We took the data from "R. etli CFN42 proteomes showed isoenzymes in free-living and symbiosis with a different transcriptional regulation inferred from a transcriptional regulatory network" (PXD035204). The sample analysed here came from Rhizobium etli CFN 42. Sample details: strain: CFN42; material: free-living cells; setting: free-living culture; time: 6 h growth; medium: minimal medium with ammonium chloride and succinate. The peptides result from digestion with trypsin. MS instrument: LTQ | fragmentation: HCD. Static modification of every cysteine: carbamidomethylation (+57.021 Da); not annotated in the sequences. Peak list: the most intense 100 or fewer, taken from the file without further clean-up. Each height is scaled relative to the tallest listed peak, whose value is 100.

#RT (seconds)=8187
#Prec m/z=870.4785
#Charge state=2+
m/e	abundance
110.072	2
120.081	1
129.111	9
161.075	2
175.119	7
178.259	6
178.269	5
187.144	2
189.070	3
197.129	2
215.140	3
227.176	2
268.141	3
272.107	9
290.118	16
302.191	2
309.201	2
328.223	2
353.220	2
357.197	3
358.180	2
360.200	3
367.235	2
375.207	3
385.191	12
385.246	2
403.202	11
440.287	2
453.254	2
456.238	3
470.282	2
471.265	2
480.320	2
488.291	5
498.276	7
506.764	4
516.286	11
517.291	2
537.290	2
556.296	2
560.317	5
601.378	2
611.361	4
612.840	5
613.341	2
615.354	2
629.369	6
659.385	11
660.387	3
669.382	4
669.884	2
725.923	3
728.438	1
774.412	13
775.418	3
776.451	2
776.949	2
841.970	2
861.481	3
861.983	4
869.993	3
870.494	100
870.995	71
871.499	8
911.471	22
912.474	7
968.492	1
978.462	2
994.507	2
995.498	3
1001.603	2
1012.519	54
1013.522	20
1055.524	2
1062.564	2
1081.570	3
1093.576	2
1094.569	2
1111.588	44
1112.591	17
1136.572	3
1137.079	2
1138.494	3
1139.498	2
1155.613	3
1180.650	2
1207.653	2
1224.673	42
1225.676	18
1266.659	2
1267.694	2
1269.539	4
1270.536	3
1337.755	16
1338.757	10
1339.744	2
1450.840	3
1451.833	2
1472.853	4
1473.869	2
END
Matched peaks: 175.12 -> y1 +R, 360.20 -> y3 +AN, 560.32 -> y5 +SL, 659.39 -> y6 +V, 774.41 -> y7 +D, 911.47 -> y8 +H, 456.24 -> y8^2+, 1012.52 -> y9 +T, 506.76 -> y9^2+, 1111.59 -> y10 +V, 556.30 -> y10^2+, 1224.67 -> y11 +L, 612.84 -> y11^2+, 1337.76 -> y12 +L, 669.38 -> y12^2+, 1450.84 -> y13 +L, 725.92 -> y13^2+, 776.45 -> y14^2+ +T, 841.97 -> y15^2+ +M, 189.07 -> b2 +GM, 290.12 -> b3 +T, 403.20 -> b4 +L, 516.29 -> b5 +L, 629.37 -> b6 +L, 728.44 -> b7 +V, 1081.57 -> b10 +THD, 1180.65 -> b11 +V, 994.51 -> y9-H2O, 995.50 -> y9-NH3, 1093.58 -> y10-H2O, 1094.57 -> y10-NH3, 1207.65 -> y11-NH3, 272.11 -> b3-H2O, 385.19 -> b4-H2O, 498.28 -> b5-H2O, 611.36 -> b6-H2O, 161.08 -> a2, 375.21 -> a4, 488.29 -> a5, 601.38 -> a6, 861.48 -> precursor-H2O^2+, 187.14 -> internal-TL-CO, 197.13 -> internal-TL-H2O, 215.14 -> internal-TL, 227.18 -> internal-LL, 328.22 -> internal-TLL, 110.07 -> imm. H, 517.29 -> b5 13C, 613.34 -> y11^2+ 13C, 660.39 -> y6 13C, 669.88 -> y12^2+ 13C, 775.42 -> y7 13C, 776.95 -> y14^2+ 13C, 861.98 -> precursor-H2O^2+ 13C, 912.47 -> y8 13C, 1013.52 -> y9 13C, 1112.59 -> y10 13C, 1225.68 -> y11 13C, 1338.76 -> y12 13C, 1451.83 -> y13 13C
Sequences that fit: {"GMTLLLVTHDVSLANR": "99%"}
Theoretical neutral mass: 1738.9400 Da
Error: +1.4 ppm
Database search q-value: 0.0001
Precursor neutral mass: 1738.942 Da
Order not shown by the fragments: S12-L13, A14-N15